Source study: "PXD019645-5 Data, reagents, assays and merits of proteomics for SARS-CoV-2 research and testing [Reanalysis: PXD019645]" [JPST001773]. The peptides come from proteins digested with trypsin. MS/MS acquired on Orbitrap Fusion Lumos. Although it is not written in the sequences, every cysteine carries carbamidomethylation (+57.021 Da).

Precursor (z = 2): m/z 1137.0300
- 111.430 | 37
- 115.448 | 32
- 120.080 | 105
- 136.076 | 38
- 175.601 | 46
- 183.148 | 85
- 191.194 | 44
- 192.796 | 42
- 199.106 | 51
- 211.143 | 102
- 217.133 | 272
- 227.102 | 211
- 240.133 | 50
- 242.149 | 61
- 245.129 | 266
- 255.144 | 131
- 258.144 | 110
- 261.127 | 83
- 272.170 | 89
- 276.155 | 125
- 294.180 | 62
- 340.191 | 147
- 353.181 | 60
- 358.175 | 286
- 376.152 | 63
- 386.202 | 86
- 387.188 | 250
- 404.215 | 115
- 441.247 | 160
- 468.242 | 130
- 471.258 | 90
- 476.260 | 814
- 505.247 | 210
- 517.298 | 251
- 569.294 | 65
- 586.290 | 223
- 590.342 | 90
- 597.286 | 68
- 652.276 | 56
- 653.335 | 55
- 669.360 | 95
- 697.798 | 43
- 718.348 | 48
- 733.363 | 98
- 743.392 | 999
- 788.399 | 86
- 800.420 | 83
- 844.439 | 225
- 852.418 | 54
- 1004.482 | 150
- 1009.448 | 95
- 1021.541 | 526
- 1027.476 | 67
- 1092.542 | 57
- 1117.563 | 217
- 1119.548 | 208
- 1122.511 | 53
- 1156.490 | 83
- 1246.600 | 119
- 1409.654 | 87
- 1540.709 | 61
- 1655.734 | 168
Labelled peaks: 276.155 [y2 +EK] | 404.215 [y3 +Q] | 517.298 [y4 +L] | 743.392 [y6 +PE] | 844.439 [y7 +T] | 1004.482 [y8 +C] | 1117.563 [y9 +L] | 1246.600 [y10 +E] | 1409.654 [y11 +Y] | 1540.709 [y12 +M] | 1655.734 [y13 +D] | 245.129 [b2 +FP] | 505.247 [b4 +LM(ox)] | 733.363 [b6 +LD] | 1027.476 [b8 +MY] | 1156.490 [b9 +E] | 258.144 [y2-H2O] | 386.202 [y3-H2O] | 387.188 [y3-NH3] | 441.247 [b4-CH4SO] | 669.360 [b6-CH4SO] | 1009.448 [b8-H2O] | 217.133 [a2] | 183.148 [internal PL-CO] | 199.106 [internal TP] | 211.143 [internal PL] | 227.102 [internal PE] | 242.149 [internal LQ] | 261.127 [internal LM(ox)] | 376.152 [internal M(ox)LD] | 586.290 [internal PLM(ox)LD] | 597.286 [internal PELQE] | 120.080 [immonium F] | 136.076 [immonium Y]
Proposed peptide: FPLM(ox)LDMYELCTPELQEK
Confidence in the match: confident, 99%
Molecular formula: C101H157N21O32S3
Precursor error: -0.5 ppm
Explained intensity: 61%
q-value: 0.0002
Neutral mass: 2272.045 Da